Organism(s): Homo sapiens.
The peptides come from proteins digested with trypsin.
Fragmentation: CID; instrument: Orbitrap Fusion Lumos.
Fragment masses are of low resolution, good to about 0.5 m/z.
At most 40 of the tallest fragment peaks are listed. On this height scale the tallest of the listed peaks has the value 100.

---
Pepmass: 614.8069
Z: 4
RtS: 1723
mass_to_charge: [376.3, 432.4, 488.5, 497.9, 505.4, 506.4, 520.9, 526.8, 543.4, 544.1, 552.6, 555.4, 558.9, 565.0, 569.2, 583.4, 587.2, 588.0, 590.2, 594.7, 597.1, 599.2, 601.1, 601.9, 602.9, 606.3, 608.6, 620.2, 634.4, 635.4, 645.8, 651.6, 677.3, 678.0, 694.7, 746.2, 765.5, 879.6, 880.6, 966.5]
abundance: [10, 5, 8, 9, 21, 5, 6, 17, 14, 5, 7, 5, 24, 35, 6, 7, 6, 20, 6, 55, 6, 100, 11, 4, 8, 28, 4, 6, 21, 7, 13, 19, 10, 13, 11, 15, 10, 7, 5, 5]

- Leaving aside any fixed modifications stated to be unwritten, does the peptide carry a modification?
  Yes, report a TMT 6/10/11-plex tag on the N-terminus, a TMT 6/10/11-plex tag on K1, oxidation on M2 and a TMT 6/10/11-plex tag on K14.

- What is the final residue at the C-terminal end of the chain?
  Lysine [K].

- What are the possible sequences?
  {"(+229.16)-K(+229.16)M(+15.99)EPYDDHSNMEEK(+229.16)": "99%"}

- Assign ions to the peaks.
  376.3 [y1], 432.4 [b3++], 497.9 [b8+++], 505.4 [y2], 506.4 [y2 isotope], 526.8 [b9+++], 543.4 [y7-H2O++], 552.6 [y7++], 565.0 [b10+++], 601.1 [y8-H2O++], 634.4 [y3], 635.4 [y3 isotope], 651.6 [b12+++], 677.3 [b7++], 694.7 [b13+++], 746.2 [b8++], 765.5 [y4], 879.6 [y5], 880.6 [y5 isotope], 966.5 [y6]

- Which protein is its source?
  HAUS augmin-like complex subunit 6 (HAUS6, Q7Z4H7), residues 217 to 230.

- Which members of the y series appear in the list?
  y1, y2, y3, y4, y5, y6 and y7.

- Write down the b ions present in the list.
  b3, b7, b8, b9, b10, b12 and b13.

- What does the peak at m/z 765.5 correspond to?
  Ion: y4. m/z: 765.5. Corresponds to the last 4 residues (MEEK), charge 1+.